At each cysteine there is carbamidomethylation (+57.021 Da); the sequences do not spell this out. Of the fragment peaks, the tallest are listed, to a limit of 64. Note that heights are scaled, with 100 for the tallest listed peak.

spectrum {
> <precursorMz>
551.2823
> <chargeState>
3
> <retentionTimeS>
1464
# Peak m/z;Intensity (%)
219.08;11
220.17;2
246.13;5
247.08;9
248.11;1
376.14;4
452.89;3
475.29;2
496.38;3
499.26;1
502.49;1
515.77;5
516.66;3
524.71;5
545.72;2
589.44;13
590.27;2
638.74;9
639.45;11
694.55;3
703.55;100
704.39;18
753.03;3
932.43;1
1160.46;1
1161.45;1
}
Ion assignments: a2 = 219.08 | y2 = 246.13 | b2 = 247.08 | b3 = 376.14 | y9(2+) = 452.89 | b4 = 475.29 | y10(2+) = 496.38 | b11-H2O(2+) = 515.77 | b11(2+) = 524.71 | y11(2+) = 545.72 | y12(2+) = 589.44 | y13(2+) = 638.74 | y14-H2O(2+) = 694.55 | y14(2+) = 703.55 | y15(2+) = 753.03
Suggested sequence: FVEVSVSGAATDKDAR, probability 99%
Monoisotopic mass: 1650.8213 Da
Explained intensity: 81%
Cleavages seen: 9 of 15
Protein: Arginine biosynthesis bifunctional protein ArgJ (argJ, A0AAC9W4S9)
Position in protein: 284-299
Species: Eubacterium limosum
Residues the ladder does not order: G8-T11, D12-D14, A15-R16

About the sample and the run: Derived from Eubacterium limosum. The sample: strain: ATCC 8486; genome: CP019962.1; material: cells; treatment: gamma-butyrobetaine as growth substrate; dose: 50 mM; medium: defined anaerobic low salt medium. Peptides were generated by digestion with trypsin. Note that the instrument was Orbitrap Fusion. Low-resolution MS/MS; allow 0.5 m/z on fragment masses.